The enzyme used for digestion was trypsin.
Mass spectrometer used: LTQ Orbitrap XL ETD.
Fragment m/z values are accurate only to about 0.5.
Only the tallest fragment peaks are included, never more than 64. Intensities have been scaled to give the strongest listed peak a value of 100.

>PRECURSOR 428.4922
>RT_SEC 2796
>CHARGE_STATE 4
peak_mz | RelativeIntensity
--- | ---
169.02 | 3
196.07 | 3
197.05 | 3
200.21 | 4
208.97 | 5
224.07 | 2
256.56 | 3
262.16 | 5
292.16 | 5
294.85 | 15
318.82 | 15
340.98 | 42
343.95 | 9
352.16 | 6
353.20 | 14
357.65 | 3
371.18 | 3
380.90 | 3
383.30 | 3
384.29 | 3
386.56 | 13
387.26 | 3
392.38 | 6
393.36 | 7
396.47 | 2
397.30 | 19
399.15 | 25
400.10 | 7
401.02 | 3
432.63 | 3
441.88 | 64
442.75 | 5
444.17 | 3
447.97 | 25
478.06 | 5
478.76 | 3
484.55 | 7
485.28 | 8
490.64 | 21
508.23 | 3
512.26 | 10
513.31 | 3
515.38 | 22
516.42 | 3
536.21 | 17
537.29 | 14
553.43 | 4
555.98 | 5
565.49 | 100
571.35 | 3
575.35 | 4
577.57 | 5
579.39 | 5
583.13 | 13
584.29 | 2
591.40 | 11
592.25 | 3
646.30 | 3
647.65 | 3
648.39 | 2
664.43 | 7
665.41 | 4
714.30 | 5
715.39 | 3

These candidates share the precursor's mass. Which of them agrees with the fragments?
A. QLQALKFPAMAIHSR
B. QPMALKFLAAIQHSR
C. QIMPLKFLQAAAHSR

It's A: QLQALKFPAMAIHSR.

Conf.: 99%
Peak labels: 262.16 -> y_2 | 399.15 -> y_3 | 512.26 -> y_4 | 583.13 -> y_5 | 714.30 -> y_6 | 441.88 -> y_8²⁺ | 294.85 -> y_8³⁺ | 515.38 -> y_9²⁺ | 343.95 -> y_9³⁺ | 386.56 -> y_10³⁺ | 447.97 -> y_12³⁺ | 353.20 -> b_3-NH3 | 536.21 -> b_5-H2O | 591.40 -> b_11-H2O²⁺ | 400.10 -> y_3 iso1 | 513.31 -> y_4 iso1 | 584.29 -> y_5 iso1